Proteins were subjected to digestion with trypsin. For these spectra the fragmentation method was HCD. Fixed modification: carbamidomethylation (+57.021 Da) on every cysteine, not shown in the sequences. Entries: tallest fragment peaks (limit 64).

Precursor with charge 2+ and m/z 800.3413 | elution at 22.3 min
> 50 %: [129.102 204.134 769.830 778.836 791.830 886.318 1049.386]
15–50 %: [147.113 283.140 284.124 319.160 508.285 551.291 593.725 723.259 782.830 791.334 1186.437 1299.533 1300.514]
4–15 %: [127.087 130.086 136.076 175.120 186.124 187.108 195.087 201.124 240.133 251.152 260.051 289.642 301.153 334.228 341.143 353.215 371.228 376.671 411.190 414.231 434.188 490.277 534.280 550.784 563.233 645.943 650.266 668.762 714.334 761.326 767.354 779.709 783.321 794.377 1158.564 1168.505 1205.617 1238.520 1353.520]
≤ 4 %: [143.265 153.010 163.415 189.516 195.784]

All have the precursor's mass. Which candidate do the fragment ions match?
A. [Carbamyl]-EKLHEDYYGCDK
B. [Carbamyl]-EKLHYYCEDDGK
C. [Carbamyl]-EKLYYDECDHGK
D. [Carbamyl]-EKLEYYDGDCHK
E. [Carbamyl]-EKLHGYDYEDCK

B, i.e. [Carbamyl]-EKLHYYCEDDGK. Matched fragment ions of the b and y series: 9 for A, 15 for B, 8 for C, 7 for D and 9 for E.

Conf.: 99%
Ion assignments: {"y1": 147.113, "y2": 204.134, "y3": 319.160, "y4": 434.188, "y5": 563.233, "y6": 723.259, "y7": 886.318, "y8": 1049.386, "y9": 1186.437, "y9^2": 593.725, "y10": 1299.533, "y10^2": 650.266, "b2": 301.153, "b3": 414.231, "b4": 551.291, "y1-18": 129.102, "y1-17": 130.086, "y2-18": 186.124, "y2-17": 187.108, "b2-18": 283.140, "b2-17": 284.124, "prec-18^2": 791.334, "prec-17^2": 791.830, "internal LH": 251.152, "Imm-Y": 136.076}